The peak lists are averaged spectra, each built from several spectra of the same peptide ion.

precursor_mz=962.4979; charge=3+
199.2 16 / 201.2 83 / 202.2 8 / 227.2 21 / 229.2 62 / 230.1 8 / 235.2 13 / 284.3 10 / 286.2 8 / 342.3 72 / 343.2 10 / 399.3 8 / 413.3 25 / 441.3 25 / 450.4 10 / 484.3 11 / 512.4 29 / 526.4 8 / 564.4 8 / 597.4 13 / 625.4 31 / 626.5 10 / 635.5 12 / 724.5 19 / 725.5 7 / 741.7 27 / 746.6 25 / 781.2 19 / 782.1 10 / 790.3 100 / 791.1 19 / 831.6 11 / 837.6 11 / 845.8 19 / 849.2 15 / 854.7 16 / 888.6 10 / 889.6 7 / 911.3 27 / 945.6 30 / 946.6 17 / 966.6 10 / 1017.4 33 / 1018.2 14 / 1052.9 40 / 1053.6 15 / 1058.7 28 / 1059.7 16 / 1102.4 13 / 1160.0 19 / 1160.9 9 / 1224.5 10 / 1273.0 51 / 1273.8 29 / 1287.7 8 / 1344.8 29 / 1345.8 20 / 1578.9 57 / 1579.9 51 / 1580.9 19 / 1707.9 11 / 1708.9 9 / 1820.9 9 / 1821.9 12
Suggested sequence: DLLPEDVALVLEPHGNDLGGPVANGFAR [99%]
PTMs: none | Chemical formula: C128H201N35O41 | Theoretical neutral mass: 2884.4719 Da
Ions assigned: {"a2": 201.2, "b2": 229.2, "b3": 342.3, "y4": 450.4, "y5": 564.4, "y6": 635.5, "y15++": 741.7, "y16++": 790.3, "y8": 831.6, "y17++": 854.7, "y9": 888.6, "y9 isotope": 889.6, "y18++": 911.3, "y10": 945.6, "y10 isotope": 946.6, "b9": 966.6, "y20++": 1017.4, "y21++": 1052.9, "y11": 1058.7, "y11 isotope": 1059.7, "y22++": 1102.4, "y23++": 1160.0, "y24++": 1224.5, "y25++": 1273.0, "y13": 1287.7, "y14": 1344.8, "y14 isotope": 1345.8, "y16": 1578.9, "y16 isotope": 1579.9, "y17": 1707.9, "y17 isotope": 1708.9, "y18": 1820.9, "y18 isotope": 1821.9}

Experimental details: Material from Zea mays was analysed. Fragmentation by HCD. Fragments were measured at unit resolution, so match them within 0.5 m/z.